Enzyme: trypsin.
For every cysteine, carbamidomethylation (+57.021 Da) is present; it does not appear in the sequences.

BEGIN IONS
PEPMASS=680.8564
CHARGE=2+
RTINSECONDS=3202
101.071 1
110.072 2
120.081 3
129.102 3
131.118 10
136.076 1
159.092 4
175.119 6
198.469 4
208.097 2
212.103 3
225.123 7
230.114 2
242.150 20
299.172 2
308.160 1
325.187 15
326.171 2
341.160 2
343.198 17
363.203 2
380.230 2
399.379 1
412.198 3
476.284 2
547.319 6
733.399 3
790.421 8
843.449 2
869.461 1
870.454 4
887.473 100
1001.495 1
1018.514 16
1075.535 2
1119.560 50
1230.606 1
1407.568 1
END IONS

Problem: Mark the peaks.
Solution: {"imm. Q": 101.071, "imm. W": 159.092, "y1": 175.119, "int QT-H2O": 212.103, "b2-NH3": 225.123, "int QT": 230.114, "b2": 242.150, "b3-H2O": 325.187, "b3-NH3": 326.171, "int PGW": 341.160, "b3": 343.198, "int PGWA": 412.198, "y4": 476.284, "y5": 547.319, "y6": 733.399, "y7": 790.421, "y8-H2O": 869.461, "y8-NH3": 870.454, "y8": 887.473, "y9-NH3": 1001.495, "y9": 1018.514, "y10": 1119.560}

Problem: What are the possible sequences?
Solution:
#1 IQTMPGWASTLR 0.99

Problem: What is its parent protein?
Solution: Phosphate carrier protein, mitochondrial (G4V6T6), residues 140 to 151.